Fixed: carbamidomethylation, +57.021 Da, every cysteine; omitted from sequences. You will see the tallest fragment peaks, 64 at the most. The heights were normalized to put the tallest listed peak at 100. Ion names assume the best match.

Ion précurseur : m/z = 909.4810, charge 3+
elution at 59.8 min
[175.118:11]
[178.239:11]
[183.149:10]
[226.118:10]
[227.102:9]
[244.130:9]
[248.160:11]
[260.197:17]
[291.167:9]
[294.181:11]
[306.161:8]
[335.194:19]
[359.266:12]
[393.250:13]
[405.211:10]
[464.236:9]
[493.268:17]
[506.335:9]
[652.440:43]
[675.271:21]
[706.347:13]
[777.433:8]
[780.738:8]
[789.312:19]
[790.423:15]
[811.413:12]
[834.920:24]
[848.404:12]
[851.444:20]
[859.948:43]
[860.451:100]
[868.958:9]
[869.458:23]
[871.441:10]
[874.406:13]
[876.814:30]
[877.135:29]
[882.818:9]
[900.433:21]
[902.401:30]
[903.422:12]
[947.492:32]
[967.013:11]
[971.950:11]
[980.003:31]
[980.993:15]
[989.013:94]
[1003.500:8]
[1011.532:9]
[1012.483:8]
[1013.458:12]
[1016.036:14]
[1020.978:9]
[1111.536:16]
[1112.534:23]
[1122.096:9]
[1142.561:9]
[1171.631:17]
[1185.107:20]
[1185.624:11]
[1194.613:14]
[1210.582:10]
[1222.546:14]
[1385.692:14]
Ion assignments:
260.197  y2
359.266  y3
652.440  y6
675.271  b6
789.312  b7
902.401  b8
1112.534  b10
834.920  b15(2+)
947.492  b17(2+)
989.013  b18-H3PO4(2+)
874.406  a8
876.814  parent-H3PO4(3+)
294.181  internal PPV
393.250  internal PPVV
506.335  internal PPVVI
Suggested sequence: SSNRDDNLPLTEAVRPKT(ph)PPVVIK
How sure: probable, 90%
Mods: phosphorylation on T18
Chemical formula: C115H197N34O40P
Calculated mass: 2725.4164 Da
Error: +1.8 ppm
Backbone bonds with an ion: 9 of 23
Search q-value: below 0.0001
Protein match: Synapse-associated protein 1 (Syap1, Q9D5V6)
Residues: 245-268
Measured neutral mass: 2725.421 Da
Residues the ladder does not order: S1-D6, P9-L10, T11-R15, P16-K17, P19-V21, I23-K24

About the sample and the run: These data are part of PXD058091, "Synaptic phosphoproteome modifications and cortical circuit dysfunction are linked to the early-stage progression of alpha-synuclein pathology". Organism: Mus musculus. Sample conditions: strain: C57; material: sensorimotor cortex homogenate; treatment: alpha-synuclein preformed fibrils; time: 3 months post-injection; extract: phosphopeptide enrichment (PolyMAC). Protein digestion was performed with trypsin. Acquisition: HCD on Orbitrap Fusion Lumos.